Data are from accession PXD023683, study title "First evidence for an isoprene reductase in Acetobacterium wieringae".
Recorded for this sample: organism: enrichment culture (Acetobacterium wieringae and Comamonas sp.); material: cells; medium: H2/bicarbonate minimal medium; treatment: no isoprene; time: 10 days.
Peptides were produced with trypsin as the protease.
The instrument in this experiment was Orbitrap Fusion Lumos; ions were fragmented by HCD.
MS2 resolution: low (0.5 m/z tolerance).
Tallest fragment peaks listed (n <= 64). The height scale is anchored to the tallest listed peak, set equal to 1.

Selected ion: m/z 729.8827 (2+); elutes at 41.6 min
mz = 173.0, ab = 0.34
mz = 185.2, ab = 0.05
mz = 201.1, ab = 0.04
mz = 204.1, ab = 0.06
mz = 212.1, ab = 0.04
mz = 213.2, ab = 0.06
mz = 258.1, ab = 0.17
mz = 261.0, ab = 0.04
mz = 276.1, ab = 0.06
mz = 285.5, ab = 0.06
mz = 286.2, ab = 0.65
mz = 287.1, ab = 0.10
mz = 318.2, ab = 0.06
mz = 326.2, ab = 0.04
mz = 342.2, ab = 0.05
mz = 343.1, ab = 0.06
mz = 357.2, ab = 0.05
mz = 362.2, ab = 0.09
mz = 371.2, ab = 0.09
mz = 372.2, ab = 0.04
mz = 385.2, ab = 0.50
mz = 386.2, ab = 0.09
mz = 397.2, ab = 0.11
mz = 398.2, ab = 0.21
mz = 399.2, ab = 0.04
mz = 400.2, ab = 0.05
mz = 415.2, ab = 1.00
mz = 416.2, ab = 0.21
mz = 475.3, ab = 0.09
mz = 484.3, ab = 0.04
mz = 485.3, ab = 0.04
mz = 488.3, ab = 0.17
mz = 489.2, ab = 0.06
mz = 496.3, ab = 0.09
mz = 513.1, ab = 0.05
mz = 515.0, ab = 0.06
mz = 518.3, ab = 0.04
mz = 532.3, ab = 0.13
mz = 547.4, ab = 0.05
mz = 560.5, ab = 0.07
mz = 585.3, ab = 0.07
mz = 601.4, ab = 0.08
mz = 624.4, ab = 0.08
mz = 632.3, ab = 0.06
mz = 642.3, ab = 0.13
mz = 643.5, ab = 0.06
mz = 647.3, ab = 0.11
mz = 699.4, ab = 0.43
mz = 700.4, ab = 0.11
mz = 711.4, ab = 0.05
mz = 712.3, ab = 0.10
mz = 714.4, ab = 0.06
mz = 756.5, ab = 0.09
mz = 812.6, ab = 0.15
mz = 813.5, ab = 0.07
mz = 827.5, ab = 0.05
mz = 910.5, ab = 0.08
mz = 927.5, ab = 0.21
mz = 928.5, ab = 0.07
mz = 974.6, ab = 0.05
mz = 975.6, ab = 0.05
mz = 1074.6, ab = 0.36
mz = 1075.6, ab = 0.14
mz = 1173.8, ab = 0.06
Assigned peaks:
173.0 → b1
204.1 → y2
258.1 → a2
286.2 → b2
318.2 → y3
357.2 → a3
385.2 → b3
386.2 → b3+i
397.2 → y4-18
398.2 → y4-17
399.2 → y4-17+i
415.2 → y4
416.2 → y4+i
532.3 → b4
585.3 → y6
624.4 → y7-18
642.3 → y7
643.5 → y7+i
647.3 → b5
699.4 → y8
700.4 → y8+i
812.6 → y9
813.5 → y9+i
910.5 → y10-17
927.5 → y10
928.5 → y10+i
1074.6 → y11
1075.6 → y11+i
1173.8 → y12
Likeliest peptide: (+43.01)-EIVFDIGGGIPNGK (fairly high)
Modified residues: carbamylation on the N-terminus; Elemental formula: C65H103N17O21; Precursor error: -0.4 ppm; Explained intensity: 72%; Bonds covered: 11 of 13; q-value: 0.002; Observed mass: 1457.751 Da; Residues the ladder does not order: G9-I10, G13-K14